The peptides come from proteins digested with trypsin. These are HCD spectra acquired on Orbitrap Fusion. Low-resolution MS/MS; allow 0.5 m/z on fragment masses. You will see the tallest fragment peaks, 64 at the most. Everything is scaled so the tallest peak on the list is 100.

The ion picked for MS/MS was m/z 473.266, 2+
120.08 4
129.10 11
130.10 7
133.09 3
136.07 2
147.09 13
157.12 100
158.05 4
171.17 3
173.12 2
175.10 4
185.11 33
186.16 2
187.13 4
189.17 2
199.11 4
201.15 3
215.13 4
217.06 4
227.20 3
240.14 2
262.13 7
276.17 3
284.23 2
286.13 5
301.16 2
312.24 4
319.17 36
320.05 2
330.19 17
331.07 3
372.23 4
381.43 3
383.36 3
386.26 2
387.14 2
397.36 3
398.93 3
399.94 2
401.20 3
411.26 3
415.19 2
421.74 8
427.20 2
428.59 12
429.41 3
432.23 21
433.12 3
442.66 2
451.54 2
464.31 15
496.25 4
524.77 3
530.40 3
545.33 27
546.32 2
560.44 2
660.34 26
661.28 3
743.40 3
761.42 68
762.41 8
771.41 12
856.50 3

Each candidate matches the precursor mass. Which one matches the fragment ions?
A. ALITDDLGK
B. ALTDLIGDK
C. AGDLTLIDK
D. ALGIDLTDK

Option B, ALTDLIGDK. Counting the matched b and y ions gives 7 for A, 13 for B, 3 for C and 5 for D.

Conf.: almost certain, 99%
Identified fragments:
y1-H2O: 129.10
y1: 147.09
a2: 157.12
b2: 185.11
y2: 262.13
b3: 286.13
y3-H2O: 301.16
y3: 319.17
b4: 401.20
y4-NH3: 415.19
y4: 432.23
y4 iso1: 433.12
precursor-H2O++: 464.31
b5-H2O: 496.25
y5: 545.33
y5 iso1: 546.32
y6: 660.34
y6 iso1: 661.28
y7-H2O: 743.40
y7: 761.42
y7 iso1: 762.41
a8: 771.41
y8-H2O: 856.50